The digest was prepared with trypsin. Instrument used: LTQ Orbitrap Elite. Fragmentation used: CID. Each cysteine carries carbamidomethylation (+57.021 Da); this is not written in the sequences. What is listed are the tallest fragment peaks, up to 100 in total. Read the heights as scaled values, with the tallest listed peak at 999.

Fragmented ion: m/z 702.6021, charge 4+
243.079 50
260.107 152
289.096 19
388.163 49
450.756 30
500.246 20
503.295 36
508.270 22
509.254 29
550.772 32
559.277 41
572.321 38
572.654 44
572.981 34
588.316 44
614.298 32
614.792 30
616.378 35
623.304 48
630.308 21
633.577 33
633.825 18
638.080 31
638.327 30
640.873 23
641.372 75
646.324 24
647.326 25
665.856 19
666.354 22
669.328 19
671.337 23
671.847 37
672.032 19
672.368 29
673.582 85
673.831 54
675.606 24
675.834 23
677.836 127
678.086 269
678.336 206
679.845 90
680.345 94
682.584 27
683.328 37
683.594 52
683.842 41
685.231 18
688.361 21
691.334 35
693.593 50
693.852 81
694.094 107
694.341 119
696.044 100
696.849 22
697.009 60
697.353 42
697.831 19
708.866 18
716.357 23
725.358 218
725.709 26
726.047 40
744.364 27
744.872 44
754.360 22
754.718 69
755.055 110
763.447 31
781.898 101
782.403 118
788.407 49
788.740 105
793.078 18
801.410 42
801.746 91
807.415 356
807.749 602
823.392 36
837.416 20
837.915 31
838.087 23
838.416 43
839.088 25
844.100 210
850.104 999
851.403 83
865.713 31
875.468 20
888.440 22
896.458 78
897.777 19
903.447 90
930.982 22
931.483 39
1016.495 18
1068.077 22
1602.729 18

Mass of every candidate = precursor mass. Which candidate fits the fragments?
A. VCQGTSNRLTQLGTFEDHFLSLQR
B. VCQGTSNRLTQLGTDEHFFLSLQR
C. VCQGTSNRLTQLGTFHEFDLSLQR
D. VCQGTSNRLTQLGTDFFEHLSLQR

A, namely VCQGTSNRLTQLGTFEDHFLSLQR. The matched b and y ions number 22 for A, 20 for B, 19 for C and 19 for D.

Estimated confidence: confident
Annotated peaks: 503.30 is y4 | 616.38 is y5 | 763.45 is y6 | 450.76 is y7++ | 508.27 is y8++ | 646.32 is y10++ | 696.85 is y11++ | 725.36 is y12++ | 781.90 is y13++ | 896.46 is y15++ | 725.71 is y18+++ | 754.72 is y19+++ | 788.41 is y20+++ | 807.42 is y21+++ | 850.10 is y22+++ | 903.45 is y23+++ | 677.84 is y23++++ | 260.11 is b2 | 388.16 is b3 | 1016.50 is b9 | 559.28 is b10++ | 623.30 is b11++ | 679.85 is b12++ | 716.36 is y12-H2O++ | 837.42 is y14-NH3++ | 614.30 is b11-H2O++ | 614.79 is b11-NH3++ | 671.34 is b12-NH3++ | 678.09 is y23++++ M+1 | 678.34 is y23++++ M+2 | 680.35 is b12++ M+1 | 726.05 is y18+++ M+1 | 755.06 is y19+++ M+1 | 782.40 is y13++ M+1 | 788.74 is y20+++ M+1 | 807.75 is y21+++ M+1 | 837.92 is y14-NH3++ M+1 | 838.42 is y14-NH3++ M+2